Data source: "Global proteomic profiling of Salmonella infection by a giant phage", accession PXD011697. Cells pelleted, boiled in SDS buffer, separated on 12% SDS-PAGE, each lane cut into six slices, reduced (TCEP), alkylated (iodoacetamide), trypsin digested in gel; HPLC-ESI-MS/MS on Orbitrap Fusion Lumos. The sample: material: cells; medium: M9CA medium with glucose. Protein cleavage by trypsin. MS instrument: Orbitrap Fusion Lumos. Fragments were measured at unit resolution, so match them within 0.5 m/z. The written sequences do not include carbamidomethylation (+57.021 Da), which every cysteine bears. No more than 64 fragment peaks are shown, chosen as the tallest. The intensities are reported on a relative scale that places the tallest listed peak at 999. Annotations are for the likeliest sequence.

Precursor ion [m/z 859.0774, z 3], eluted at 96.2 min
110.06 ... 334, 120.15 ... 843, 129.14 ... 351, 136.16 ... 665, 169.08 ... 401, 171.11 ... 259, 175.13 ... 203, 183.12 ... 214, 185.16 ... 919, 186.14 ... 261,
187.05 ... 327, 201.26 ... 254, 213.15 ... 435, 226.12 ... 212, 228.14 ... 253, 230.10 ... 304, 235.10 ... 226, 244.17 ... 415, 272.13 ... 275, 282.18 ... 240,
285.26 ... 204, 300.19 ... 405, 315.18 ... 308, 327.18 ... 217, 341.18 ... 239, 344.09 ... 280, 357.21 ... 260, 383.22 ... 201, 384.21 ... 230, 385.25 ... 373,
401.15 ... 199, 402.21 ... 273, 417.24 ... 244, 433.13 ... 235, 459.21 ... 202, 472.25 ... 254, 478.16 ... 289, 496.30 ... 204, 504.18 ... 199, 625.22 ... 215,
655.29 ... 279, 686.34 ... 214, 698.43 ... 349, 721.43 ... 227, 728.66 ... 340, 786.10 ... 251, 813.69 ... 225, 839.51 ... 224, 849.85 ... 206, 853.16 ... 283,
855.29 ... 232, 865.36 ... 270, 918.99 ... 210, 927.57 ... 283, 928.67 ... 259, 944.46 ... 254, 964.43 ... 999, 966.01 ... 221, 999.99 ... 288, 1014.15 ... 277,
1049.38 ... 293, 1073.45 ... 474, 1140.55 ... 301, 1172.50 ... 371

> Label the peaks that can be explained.
175.13 (y1+), 272.13 (y2+), 385.25 (y3+), 698.43 (y6+), 944.46 (y8+), 1073.45 (y9+), 1172.50 (y10+), 655.29 (y11++), 728.66 (y12++), 964.43 (y17++), 1014.15 (y18++), 1049.38 (y19++), 235.10 (b2+), 478.16 (b4+), 496.30 (y4-H2O+), 966.01 (b18-H2O++), 853.16 (parent-H2O+++), 110.06 (Imm-H), 120.15 (Imm-F)

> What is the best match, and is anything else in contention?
{"FSNEAVADDAVFHVEMDALEIPR": "near certain"}

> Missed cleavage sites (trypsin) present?
Count: 0.

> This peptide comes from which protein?
thymidylate synthase (SPN3US_0229, G5DEX2), residues 208 to 230.

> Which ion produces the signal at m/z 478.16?
m/z: 478.16 | Ion: b4+ | Description: the first 4 residues (FSNE), charge 1+

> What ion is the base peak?
At m/z 964.43 the ion is y17++, which denotes the last 17 residues (ADDAVFHVEMDALEIPR), charge 2+.